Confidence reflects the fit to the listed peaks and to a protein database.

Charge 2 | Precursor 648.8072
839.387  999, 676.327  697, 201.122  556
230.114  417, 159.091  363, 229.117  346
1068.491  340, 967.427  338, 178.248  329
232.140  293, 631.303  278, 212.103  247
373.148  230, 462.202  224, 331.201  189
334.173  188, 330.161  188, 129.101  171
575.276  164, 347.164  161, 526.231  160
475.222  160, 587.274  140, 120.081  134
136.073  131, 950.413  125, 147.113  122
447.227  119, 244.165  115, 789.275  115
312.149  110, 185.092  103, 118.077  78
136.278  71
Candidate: DLTQYTLDDGR
Reliability: firm, 99%
Modifications: none | Monoisotopic mass: 1295.5994 Da | Observed mass: 1295.600 Da
Marked peaks: 136.073 Imm-Y, 201.122 a2, 212.103 TQ-H2O internal, 229.117 b2, 230.114 TQ internal, 232.140 y2, 330.161 b3, 347.164 y3, 475.222 y8-H2O^2+, 526.231 y9-NH3^2+, 575.276 y5, 676.327 y6, 839.387 y7, 950.413 y8-NH3, 1068.491 y9

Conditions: Sample conditions: organism: Saccharomyces cerevisiae. The protease here was trypsin. Fragmentation by HCD.